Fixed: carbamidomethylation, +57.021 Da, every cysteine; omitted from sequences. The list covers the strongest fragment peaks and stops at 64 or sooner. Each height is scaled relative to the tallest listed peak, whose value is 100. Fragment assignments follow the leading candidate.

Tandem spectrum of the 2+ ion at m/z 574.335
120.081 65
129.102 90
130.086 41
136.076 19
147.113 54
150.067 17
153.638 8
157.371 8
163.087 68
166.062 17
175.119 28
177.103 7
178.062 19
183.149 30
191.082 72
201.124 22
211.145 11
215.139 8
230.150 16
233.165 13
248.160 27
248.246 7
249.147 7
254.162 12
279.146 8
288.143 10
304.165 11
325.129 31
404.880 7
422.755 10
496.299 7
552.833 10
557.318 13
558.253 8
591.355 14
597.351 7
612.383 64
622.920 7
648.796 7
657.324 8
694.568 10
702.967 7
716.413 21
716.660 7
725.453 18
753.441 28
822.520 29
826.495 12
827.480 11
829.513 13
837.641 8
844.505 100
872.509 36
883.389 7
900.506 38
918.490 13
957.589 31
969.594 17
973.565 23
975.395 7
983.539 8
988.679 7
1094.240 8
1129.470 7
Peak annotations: {"844.505": "y_7", "129.102": "y_1-H2O", "191.082": "b_1", "163.087": "a_1", "120.081": "imm F", "147.113": "y_1", "130.086": "y_1-NH3", "900.506": "b_7", "872.509": "a_7", "957.589": "y_8", "183.149": "internal-LP-CO", "753.441": "b_6", "248.160": "y_2", "230.150": "y_2-H2O", "591.355": "y_5", "557.318": "b_4", "254.162": "internal-PR", "826.495": "y_7-H2O", "304.165": "b_2", "211.145": "internal-LP", "827.480": "y_7-NH3", "422.755": "y_7++", "983.539": "b_8-H2O", "597.351": "internal-PRPVF"}
Putative peptide: [Carbamyl]-FLPRPVFTK
Estimated probability: 0.99
Runners-up: none
Theoretical neutral mass: 1146.6550 Da | Share of listed intensity explained: 60% | Bond coverage: 6 of 8 | Protein: Glutathione S-transferase Mu 2 (GSTM2, P28161) | Position in protein: 203-211 | Organism: Homo sapiens | Measured neutral mass: 1146.655 Da

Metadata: This one is from Homo sapiens. Recorded for this sample: clinical group: histologically normal; time: adult; material: natural killer cells; extract: basic reversed-phase peptide fractionation; method: basic reversed-phase fractionation, LTQ Orbitrap Elite; fraction: 12. The peptides come from proteins digested with trypsin. Peptides were fragmented with HCD.